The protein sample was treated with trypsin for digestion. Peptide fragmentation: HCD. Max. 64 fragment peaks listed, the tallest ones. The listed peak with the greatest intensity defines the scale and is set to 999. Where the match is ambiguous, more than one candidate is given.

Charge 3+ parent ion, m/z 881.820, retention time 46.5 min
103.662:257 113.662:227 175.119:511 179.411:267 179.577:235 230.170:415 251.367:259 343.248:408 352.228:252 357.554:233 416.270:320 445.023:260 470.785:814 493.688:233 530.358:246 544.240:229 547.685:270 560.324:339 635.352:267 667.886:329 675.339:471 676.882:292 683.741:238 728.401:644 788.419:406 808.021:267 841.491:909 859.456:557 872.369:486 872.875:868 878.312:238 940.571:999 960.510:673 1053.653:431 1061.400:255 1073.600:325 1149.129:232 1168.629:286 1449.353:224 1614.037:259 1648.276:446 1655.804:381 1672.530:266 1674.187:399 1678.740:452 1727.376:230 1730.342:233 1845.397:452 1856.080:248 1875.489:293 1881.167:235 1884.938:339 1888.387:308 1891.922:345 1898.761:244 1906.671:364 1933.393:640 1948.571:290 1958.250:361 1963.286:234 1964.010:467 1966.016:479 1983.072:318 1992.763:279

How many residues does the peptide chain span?
The peptide is 24 residues long.

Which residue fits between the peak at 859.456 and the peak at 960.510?
The interval measures 101.054 and matches threonine (T), residue mass 101.048.

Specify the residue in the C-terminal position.
Arginine [R].

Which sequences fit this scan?
#1 (tmt)-LPSGGSIVIDTTEALTAIDINSAR [99%]

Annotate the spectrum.
175.119 is y1, 230.170 is intact tag, 343.248 is b1, 560.324 is y5, 675.339 is y6, 728.401 is b6, 788.419 is y7, 841.491 is b7, 859.456 is y8, 940.571 is b8, 960.510 is y9, 1053.653 is b9, 1073.600 is y10

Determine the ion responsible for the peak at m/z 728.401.
You are looking at b6 at m/z 728.401, which corresponds to the first 6 residues (LPSGGS), charge 1+.